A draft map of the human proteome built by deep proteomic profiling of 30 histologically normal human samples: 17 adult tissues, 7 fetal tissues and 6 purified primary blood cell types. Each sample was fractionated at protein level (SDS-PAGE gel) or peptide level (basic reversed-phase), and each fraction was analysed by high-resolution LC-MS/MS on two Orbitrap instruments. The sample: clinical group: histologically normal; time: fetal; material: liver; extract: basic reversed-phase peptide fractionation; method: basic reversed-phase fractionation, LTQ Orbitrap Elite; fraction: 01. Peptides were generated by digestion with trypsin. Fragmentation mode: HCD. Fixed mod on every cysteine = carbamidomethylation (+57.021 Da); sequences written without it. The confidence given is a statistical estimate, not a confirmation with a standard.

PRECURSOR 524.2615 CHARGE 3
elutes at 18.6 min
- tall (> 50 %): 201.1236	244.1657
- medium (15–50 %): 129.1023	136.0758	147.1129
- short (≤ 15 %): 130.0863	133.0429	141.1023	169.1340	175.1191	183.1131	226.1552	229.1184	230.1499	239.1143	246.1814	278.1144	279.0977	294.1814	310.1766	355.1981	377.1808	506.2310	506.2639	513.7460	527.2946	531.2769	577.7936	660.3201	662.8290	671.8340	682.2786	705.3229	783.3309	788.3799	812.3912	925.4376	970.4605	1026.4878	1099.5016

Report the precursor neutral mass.
By the relation M = (m/z − 1.00728) × 3, M is 1569.763 Da.

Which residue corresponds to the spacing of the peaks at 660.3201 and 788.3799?
The spacing of 128.0598 matches glutamine (Q), whose residue mass is 128.0586.

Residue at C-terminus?
K, that is, lysine.

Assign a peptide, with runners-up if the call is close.
DLSTKTHQESAEPK, firm

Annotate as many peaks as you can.
* 201.12 = a2
* 244.17 = y2
* 129.10 = y1-H2O
* 147.11 = y1
* 226.16 = y2-H2O
* 229.12 = b2
* 671.83 = y12^2+
* 130.09 = y1-NH3
* 1026.49 = y9
* 925.44 = y8
* 660.32 = y6
* 788.38 = y7
* 531.28 = y5
* 355.20 = y3-H2O
* 577.79 = y10^2+
* 513.75 = y9^2+
* 230.15 = internal-TK
* 662.83 = y12-H2O^2+
* 239.11 = internal-TH

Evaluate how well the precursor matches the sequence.
Taking 524.2618 as the calculated m/z, the error equals -0.5 ppm.

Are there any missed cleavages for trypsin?
1; cleavage was missed after K5.

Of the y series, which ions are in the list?
y1, y2, y5, y6, y7, y8, y9, y10 and y12.

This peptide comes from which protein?
Hemogen (HEMGN, Q9BXL5), residues 309 to 322.